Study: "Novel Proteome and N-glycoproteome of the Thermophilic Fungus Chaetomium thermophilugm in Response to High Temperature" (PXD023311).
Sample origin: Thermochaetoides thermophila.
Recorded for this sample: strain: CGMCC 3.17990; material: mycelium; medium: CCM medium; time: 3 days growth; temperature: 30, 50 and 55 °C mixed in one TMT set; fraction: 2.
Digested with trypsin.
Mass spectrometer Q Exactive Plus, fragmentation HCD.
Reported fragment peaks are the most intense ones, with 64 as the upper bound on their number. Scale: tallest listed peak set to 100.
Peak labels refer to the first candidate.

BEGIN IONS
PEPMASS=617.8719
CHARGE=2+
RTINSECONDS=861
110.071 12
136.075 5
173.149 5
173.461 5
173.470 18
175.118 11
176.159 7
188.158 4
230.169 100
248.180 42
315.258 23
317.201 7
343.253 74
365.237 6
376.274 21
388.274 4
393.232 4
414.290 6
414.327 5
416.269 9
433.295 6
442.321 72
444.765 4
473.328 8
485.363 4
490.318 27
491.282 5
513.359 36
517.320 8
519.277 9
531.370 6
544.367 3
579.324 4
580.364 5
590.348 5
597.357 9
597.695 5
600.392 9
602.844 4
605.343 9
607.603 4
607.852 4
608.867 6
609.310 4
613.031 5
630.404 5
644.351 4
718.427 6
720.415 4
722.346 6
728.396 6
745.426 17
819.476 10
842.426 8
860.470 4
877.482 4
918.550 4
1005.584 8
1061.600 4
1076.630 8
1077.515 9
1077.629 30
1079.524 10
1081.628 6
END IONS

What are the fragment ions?
230.169 [cleaved tag] | 317.201 [b1] | 376.274 [y1] | 388.274 [a2] | 416.269 [b2] | 490.318 [y2] | 517.320 [b3] | 605.343 [y3] | 608.867 [p-H2O^2+] | 630.404 [b4] | 718.427 [y4] | 745.426 [b5] | 819.476 [y5] | 918.550 [y6]

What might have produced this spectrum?
1. [TMT6plex]-SVTIDNK[TMT6plex] | 99%

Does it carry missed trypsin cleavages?
Count: 0.

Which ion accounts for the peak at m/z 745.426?
The signal at m/z 745.426 corresponds to b5, namely the first 5 residues (SVTID), charge 1+.